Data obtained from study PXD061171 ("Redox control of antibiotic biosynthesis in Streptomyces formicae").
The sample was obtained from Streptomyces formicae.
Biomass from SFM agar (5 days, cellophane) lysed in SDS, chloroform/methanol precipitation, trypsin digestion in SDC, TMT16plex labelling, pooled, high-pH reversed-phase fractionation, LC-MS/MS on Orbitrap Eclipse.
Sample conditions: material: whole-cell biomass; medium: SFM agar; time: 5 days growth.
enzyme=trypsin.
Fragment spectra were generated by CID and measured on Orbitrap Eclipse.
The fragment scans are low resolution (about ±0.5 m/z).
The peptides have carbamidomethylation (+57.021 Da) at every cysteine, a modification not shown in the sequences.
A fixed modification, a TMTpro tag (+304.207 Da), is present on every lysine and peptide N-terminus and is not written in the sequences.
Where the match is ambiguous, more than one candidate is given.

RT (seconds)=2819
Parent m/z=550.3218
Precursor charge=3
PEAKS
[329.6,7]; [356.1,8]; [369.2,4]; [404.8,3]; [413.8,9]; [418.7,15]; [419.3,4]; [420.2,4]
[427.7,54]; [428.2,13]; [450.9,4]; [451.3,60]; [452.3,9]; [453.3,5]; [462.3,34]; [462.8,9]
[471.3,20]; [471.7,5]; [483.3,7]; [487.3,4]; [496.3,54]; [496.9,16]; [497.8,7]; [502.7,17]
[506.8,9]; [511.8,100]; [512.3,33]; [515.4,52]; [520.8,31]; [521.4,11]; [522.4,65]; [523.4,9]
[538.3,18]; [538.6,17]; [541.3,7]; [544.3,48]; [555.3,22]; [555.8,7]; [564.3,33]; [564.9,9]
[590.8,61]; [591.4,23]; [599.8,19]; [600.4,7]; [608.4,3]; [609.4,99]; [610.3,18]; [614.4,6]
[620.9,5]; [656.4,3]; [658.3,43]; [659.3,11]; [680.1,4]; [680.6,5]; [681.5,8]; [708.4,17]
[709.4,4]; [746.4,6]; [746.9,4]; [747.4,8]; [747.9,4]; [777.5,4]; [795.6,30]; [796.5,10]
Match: DHTPVSVSAK
Reliability: 0.99
Next best: none in contention
Modified residues: only the fixed ones; Theoretical neutral mass: 1647.9441 Da; Precursor error: -0.3 ppm; Matched intensity: 54%; Precursor neutral mass: 1647.944 Da; Residues the ladder does not order: H2-T3, P4-V5
Marked peaks:
| m/z | ion |
|---|---|
| 418.7 | b_5-H2O++ |
| 420.2 | b_1 |
| 427.7 | b_5++ |
| 451.3 | y_1 |
| 452.3 | y_1 isotope |
| 471.3 | b_6++ |
| 496.3 | y_7++ |
| 520.8 | b_7++ |
| 522.4 | y_2 |
| 523.4 | y_2 isotope |
| 544.3 | parent-H2O+++ |
| 555.3 | b_8-H2O++ |
| 564.3 | b_8++ |
| 599.8 | b_9++ |
| 609.4 | y_3 |
| 610.3 | y_3 isotope |
| 658.3 | b_3 |
| 659.3 | b_3 isotope |
| 708.4 | y_4 |
| 709.4 | y_4 isotope |
| 795.6 | y_5 |
| 796.5 | y_5 isotope |